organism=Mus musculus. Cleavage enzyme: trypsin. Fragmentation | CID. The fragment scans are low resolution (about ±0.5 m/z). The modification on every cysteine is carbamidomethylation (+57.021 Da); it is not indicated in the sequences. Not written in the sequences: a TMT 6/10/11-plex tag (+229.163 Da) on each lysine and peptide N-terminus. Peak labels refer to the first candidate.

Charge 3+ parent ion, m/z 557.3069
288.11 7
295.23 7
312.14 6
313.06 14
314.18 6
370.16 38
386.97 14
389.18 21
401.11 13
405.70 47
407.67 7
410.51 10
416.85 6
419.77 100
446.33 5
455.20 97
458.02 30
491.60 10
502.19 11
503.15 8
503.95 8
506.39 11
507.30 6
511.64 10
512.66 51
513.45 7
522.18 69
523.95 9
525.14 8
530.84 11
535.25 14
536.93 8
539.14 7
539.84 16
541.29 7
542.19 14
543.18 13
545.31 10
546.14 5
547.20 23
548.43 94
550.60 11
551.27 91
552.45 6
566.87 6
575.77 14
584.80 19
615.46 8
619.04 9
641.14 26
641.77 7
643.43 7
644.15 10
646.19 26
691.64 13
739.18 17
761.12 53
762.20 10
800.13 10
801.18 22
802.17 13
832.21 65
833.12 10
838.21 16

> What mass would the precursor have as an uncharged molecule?
1668.899 Da, obtained as 3 × (m/z − 1.00728).

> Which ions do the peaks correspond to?
288.11 -> y2+, 389.18 -> y3+, 502.19 -> y4+, 646.19 -> y6+, 761.12 -> y7+, 832.21 -> y8+, 416.85 -> y8++, 739.18 -> b5+, 370.16 -> b5++, 838.21 -> b6+, 419.77 -> b6++, 455.20 -> b7++, 512.66 -> b8++, 584.80 -> b10++, 641.14 -> b11++, 691.64 -> b12++, 541.29 -> y5-H2O+, 407.67 -> y8-H2O++, 575.77 -> b10-H2O++, 539.14 -> a3+, 551.27 -> p-H2O+++, 762.20 -> y7+ 13C, 833.12 -> y8+ 13C

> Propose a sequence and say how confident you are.
HLSDGVADSGLTLR
Assignment confidence: 99%

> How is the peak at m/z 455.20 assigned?
m/z 455.20, ion b7++, the first 7 residues (HLSDGVA), charge 2+.